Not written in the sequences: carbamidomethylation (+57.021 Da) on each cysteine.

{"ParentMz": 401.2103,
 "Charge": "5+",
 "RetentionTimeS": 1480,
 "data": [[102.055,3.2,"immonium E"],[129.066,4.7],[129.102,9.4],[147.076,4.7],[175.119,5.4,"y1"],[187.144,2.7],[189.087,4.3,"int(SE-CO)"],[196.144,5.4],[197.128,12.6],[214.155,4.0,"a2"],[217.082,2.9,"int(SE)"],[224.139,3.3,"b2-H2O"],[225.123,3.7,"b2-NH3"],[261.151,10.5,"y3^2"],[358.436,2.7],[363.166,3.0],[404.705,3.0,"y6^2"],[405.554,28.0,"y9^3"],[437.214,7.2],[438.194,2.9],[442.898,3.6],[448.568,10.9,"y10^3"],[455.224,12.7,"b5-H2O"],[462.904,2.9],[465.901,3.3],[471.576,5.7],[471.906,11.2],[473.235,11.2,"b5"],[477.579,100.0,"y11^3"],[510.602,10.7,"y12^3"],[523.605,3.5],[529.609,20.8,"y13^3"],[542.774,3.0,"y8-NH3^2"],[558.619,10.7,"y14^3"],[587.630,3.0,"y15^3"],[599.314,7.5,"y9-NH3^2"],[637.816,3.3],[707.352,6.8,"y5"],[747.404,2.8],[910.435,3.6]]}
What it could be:
1. QLSSGVSEIRHTADRW(+3.99)R [85%]
Elemental formula: C83H136N30O28; Backbone bonds with an ion: 11 of 16; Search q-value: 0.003; Species: Homo sapiens; Precursor neutral mass: 2001.015 Da; Residues whose order the peaks leave open: Q1-L2, I9-H11, A13-D14, R15-W16

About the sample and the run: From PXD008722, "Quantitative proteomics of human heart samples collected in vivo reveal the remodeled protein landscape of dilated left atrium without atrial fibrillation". Taxon: Homo sapiens. Experimental condition: material: right atrium biopsy; clinical group: mitral valve regurgitation; fraction: 8. The digest was prepared with trypsin. Note that the data were acquired on Q Exactive with HCD fragmentation.